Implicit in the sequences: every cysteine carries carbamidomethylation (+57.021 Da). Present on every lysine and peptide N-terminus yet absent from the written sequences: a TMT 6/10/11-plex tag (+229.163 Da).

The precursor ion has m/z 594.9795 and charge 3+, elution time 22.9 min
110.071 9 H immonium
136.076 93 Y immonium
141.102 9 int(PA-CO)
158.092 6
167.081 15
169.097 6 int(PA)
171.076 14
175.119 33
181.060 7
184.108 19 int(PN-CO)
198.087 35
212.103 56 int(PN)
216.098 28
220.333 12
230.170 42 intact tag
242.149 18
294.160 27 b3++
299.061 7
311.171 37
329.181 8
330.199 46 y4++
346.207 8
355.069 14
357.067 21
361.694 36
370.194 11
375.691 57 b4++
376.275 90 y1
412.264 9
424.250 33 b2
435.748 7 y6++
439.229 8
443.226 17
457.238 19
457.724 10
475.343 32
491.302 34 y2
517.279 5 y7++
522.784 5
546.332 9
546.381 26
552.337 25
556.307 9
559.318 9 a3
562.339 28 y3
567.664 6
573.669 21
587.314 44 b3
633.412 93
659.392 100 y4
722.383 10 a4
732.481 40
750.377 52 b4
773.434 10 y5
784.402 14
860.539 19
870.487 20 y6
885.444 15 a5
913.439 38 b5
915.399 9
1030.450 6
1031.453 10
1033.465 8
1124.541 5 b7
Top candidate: GHYYYPNPADK (very strong)
Theoretical neutral mass: 1781.9143 Da; Precursor error: +1.3 ppm; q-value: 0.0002; Measured neutral mass: 1781.917 Da; Stretches of unproven order: G1-H2

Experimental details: Derived from Oceanidesulfovibrio marinus. Experimental condition: run type: fraction series; strain: CS1; material: cells. Proteolysis was carried out with trypsin. Recorded with HCD fragmentation (instrument: Q Exactive Plus).